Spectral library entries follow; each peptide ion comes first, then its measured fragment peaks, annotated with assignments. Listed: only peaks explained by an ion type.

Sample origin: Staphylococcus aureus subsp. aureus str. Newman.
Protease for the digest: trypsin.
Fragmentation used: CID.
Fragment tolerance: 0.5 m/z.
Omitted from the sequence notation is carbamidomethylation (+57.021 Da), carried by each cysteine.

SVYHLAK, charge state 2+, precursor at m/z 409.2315
129.0 4 y(1)-H2O
147.1 4 y(1)
159.1 35 a(2)
187.1 14 b(2)
218.1 2 y(2)
316.2 19 y(5)++
331.2 5 y(3)
350.1 3 b(3)
365.8 7 y(6)++
400.0 34 p-H2O++
468.3 10 y(4)
600.4 5 b(5)
614.3 9 y(5)-NH3
615.3 4 y(5)-NH3 isotope
631.4 100 y(5)
632.4 10 y(5) isotope
671.4 11 b(6)
672.4 4 b(6) isotope
Confidence in the match: 0.99

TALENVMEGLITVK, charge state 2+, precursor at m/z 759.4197
347.2 16 y(3)
460.3 12 y(4)
610.5 9 b(6)-H2O
611.4 19 b(6)-NH3
628.4 24 b(6)
630.4 31 y(6)
673.6 23 y(12)++
741.4 35 b(7)-H2O
750.4 12 p-H2O++
888.6 9 b(8)
890.6 100 y(8)
989.7 15 y(9)
1058.6 18 b(10)
1103.7 35 y(10)
1153.8 9 b(11)-H2O
1232.8 21 y(11)
1353.9 10 b(13)-H2O
Confidence in the match: 0.99

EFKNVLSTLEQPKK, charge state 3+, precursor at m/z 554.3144
372.3 33 y(3)
422.3 26 y(7)++
465.9 59 y(8)++
483.4 26 y(4)-NH3
500.3 34 y(4)
522.4 28 y(9)++
600.3 76 b(5)-H2O
628.8 40 y(11)++
629.5 100 y(5)
693.3 45 y(12)++
713.5 57 b(6)-H2O
714.4 19 b(6)-H2O isotope
742.5 50 y(6)
843.6 24 y(7)
930.6 62 y(8)
931.6 18 y(8) isotope
Confidence in the match: 0.99